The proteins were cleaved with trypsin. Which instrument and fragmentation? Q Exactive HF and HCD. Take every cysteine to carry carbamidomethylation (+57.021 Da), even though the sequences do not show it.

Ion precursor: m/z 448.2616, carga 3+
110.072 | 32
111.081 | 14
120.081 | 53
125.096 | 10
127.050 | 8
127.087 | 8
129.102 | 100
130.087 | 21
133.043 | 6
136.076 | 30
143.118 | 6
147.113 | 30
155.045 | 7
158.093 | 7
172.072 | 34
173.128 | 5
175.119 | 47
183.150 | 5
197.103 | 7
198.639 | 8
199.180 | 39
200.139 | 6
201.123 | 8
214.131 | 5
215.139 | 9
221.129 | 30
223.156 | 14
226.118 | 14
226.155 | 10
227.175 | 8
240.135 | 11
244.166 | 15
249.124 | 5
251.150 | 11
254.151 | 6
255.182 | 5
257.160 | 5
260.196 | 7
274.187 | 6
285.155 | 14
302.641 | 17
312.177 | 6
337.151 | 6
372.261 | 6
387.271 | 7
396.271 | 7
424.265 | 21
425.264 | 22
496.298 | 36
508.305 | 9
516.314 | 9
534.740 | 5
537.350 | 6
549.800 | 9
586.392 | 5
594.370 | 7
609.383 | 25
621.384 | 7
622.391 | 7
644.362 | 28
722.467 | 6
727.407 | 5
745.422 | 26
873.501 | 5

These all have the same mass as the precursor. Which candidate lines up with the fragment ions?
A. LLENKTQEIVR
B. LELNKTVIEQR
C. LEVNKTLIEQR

Answer: A
Matching b and y ions: 6 for A, 4 for B and 1 for C.

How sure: 99%
Annotation:
m/z 158.093: y1-NH3+
m/z 175.119: y1+
m/z 199.180: a2+
m/z 227.175: b2+
m/z 257.160: y2-NH3+
m/z 274.187: y2+
m/z 387.271: y3+
m/z 516.314: y4+
m/z 549.800: y9-H2O++
m/z 727.407: y6-H2O+
m/z 745.422: y6+